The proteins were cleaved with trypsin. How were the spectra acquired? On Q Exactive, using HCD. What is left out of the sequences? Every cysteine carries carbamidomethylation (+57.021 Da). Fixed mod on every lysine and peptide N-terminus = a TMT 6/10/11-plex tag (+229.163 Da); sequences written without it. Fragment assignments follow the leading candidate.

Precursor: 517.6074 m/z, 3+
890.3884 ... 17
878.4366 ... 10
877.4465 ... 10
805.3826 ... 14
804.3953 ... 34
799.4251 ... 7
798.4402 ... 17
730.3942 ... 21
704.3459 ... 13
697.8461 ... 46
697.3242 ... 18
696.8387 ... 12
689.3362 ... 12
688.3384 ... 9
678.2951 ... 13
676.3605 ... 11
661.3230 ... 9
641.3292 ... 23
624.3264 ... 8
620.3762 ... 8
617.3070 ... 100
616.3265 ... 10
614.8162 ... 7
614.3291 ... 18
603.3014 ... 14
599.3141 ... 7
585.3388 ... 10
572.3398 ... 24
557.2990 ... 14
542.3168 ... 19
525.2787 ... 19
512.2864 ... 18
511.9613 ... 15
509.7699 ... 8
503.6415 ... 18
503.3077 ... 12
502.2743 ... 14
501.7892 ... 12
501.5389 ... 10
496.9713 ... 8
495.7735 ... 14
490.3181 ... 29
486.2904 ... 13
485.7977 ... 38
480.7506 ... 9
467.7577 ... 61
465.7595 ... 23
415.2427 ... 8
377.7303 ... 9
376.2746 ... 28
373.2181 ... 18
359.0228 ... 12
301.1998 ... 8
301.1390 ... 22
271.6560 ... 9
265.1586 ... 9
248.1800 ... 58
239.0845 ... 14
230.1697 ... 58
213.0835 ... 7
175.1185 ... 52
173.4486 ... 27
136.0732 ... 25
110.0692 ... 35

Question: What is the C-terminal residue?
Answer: Arginine, R.

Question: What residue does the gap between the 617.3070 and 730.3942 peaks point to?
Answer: Subtraction gives 113.0872, which matches the residue mass of leucine or isoleucine (L/I) (113.0841).

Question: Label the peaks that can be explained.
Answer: [(175.12, "y1+"), (373.22, "y3+"), (265.16, "y4++"), (467.76, "y7++"), (525.28, "y8++"), (502.27, "b3+"), (617.31, "b4+"), (730.39, "b5+"), (512.29, "y4-NH3+"), (641.33, "y5-NH3+"), (804.40, "y6-NH3+"), (136.07, "Imm-Y"), (230.17, "cleaved tag")]

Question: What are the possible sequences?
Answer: ASNDLYERPTR
P(correct): 0.95
Could also be: -

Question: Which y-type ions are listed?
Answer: y1, y3, y4, y7 and y8.